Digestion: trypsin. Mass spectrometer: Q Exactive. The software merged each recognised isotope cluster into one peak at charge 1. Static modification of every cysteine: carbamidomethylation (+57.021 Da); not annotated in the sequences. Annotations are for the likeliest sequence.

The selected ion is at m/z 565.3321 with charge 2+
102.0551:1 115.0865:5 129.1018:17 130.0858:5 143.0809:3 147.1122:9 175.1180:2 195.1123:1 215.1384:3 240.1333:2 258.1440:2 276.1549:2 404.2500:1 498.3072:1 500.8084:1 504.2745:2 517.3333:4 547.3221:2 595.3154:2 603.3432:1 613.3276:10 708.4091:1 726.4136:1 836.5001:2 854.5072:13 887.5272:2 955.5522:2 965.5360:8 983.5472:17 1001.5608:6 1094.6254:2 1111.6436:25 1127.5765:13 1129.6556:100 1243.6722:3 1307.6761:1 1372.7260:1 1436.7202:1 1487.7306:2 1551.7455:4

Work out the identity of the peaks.
147.1122 is y1 +K; 276.1549 is y2 +E; 404.2500 is y3 +K; 517.3333 is y4 +I; 887.5272 is y7 +VRD; 500.8084 is y8++ +I; 498.3072 is b4; 613.3276 is b5 +D; 726.4136 is b6 +I; 854.5072 is b7 +K; 983.5472 is b8 +E; 129.1018 is y1-H2O; 130.0858 is y1-NH3; 258.1440 is y2-H2O; 595.3154 is b5-H2O; 708.4091 is b6-H2O; 836.5001 is b7-H2O; 965.5360 is b8-H2O; 102.0551 is a1; 215.1384 is a2; 955.5522 is a8; 1129.6556 is prec

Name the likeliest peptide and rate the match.
EIVRDIKEK 99%

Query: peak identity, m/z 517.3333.
That peak, m/z 517.3333, is y4: the last 4 residues (IKEK), charge 1+.

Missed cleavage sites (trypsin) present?
2 left uncut: after R4 and K7.

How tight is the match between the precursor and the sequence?
The expected m/z is 565.3324, making the error -0.6 ppm.